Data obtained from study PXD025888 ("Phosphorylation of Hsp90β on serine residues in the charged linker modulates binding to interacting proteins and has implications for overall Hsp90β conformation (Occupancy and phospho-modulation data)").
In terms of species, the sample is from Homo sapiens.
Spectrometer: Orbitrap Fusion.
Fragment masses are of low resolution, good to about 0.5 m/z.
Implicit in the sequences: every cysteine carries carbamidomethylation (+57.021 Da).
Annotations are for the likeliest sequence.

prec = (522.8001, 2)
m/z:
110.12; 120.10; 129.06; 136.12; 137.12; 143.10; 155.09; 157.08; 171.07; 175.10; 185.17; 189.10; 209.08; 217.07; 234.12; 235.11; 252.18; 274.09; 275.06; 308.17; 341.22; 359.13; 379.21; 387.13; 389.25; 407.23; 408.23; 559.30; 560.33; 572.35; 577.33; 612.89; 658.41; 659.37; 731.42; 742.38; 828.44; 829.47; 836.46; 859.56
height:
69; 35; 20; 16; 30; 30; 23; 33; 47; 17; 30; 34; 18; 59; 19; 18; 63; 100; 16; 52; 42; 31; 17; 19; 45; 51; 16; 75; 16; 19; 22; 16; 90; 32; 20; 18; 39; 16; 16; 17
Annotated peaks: 274.09 b3 | 658.41 y6 | 559.30 y5 | 110.12 immonium H | 252.18 y2 | 217.07 b2 | 389.25 y3 | 828.44 y8 | 189.10 a2 | 659.37 y6 isotope | 359.13 a4 | 137.12 y1-H2O | 155.09 y1 | 234.12 y2-H2O | 387.13 b4 | 560.33 y5 isotope | 829.47 y8 isotope
Sequence: TDGLVAVHPK[Label:13C(6)15N(2)]
How sure: 99%
Modified residues: a heavy SILAC label on K10 | Molecular formula: C40[13C]6H77N11[15N]2O14 | Explained intensity: 56% | Protein: ATP-dependent DNA/RNA helicase DHX36 (DHX36, Q9H2U1) | Location: 863-872 | Organism: Homo sapiens | Observed mass: 1043.586 Da | Residues whose order the peaks leave open: T1-D2, A6-V7